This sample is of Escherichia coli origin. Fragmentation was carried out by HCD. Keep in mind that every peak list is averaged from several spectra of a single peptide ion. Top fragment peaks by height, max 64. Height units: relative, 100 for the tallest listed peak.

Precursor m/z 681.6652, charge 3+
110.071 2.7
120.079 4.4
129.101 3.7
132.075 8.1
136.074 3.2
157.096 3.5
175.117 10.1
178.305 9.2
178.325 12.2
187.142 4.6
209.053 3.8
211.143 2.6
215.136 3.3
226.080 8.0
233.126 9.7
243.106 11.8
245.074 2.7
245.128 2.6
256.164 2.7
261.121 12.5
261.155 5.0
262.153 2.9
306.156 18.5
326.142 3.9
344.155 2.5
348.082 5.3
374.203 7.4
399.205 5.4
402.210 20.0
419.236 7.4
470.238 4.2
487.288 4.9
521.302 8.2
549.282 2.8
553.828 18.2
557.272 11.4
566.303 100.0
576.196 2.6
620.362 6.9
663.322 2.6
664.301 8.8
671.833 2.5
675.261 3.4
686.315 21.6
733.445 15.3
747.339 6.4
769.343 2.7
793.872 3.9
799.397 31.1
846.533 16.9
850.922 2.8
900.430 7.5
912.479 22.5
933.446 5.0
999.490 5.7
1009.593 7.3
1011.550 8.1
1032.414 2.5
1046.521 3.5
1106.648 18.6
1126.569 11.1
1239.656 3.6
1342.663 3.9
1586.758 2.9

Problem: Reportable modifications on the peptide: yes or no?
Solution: No, none to report.

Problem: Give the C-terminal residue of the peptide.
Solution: Arginine, i.e. R.

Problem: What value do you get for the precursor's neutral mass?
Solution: The value is 2041.974 Da, the product of (m/z − 1.00728) and 3.

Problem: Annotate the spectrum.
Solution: 175.117 (y1 +R) | 262.153 (y2 +S) | 399.205 (y3 +H) | 470.238 (y4 +A) | 557.272 (y5 +S) | 686.315 (y6 +E) | 799.397 (y7 +I) | 912.479 (y8 +I) | 1011.550 (y9 +V) | 1126.569 (y10 +D) | 1239.656 (y11 +L) | 1342.663 (y12 +C) | 671.833 (y12++) | 1586.758 (y14 +DE) | 793.872 (y14++) | 243.106 (b2 +NQ) | 344.155 (b3 +T) | 1032.414 (b9) | 245.128 (y2-NH3) | 663.322 (y12-NH3++) | 226.080 (b2-NH3) | 326.142 (b3-H2O) | 348.082 (DEC internal) | 110.071 (Imm-H)

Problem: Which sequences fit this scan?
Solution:
1. NQTLDECLDVIIESAHSR | 0.99